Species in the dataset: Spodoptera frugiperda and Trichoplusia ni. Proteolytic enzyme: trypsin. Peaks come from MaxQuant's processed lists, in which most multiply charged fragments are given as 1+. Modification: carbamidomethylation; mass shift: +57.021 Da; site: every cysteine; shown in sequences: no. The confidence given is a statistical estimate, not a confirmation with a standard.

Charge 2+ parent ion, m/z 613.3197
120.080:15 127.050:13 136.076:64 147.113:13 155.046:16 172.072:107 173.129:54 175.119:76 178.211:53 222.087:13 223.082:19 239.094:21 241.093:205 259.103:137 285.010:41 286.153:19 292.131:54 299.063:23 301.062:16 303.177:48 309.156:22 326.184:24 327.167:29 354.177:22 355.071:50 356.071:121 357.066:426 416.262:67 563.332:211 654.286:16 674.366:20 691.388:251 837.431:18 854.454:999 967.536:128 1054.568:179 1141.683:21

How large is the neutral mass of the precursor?
It comes to 1224.625 Da, via (m/z − 1.00728) × 2.

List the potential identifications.
GNSIYQFLQR (very strong, 99%)

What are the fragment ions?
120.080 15 imm. F
127.050 13 ?
136.076 64 imm. Y
147.113 13 ?
155.046 16 b2-NH3
172.072 107 b2
173.129 54 ?
175.119 76 y1
178.211 53 ?
222.087 13 ?
223.082 19 ?
239.094 21 ?
241.093 205 b3-H2O
259.103 137 b3
285.010 41 ?
286.153 19 y2-NH3
292.131 54 YQ internal
299.063 23 ?
301.062 16 ?
303.177 48 y2
309.156 22 ?
326.184 24 ?
327.167 29 ?
354.177 22 b4-H2O
355.071 50 ?
356.071 121 ?
357.066 426 ?
416.262 67 y3
563.332 211 y4
654.286 16 ?
674.366 20 y5-NH3
691.388 251 y5
837.431 18 y6-NH3
854.454 999 y6
967.536 128 y7
1054.568 179 y8
1141.683 21 ?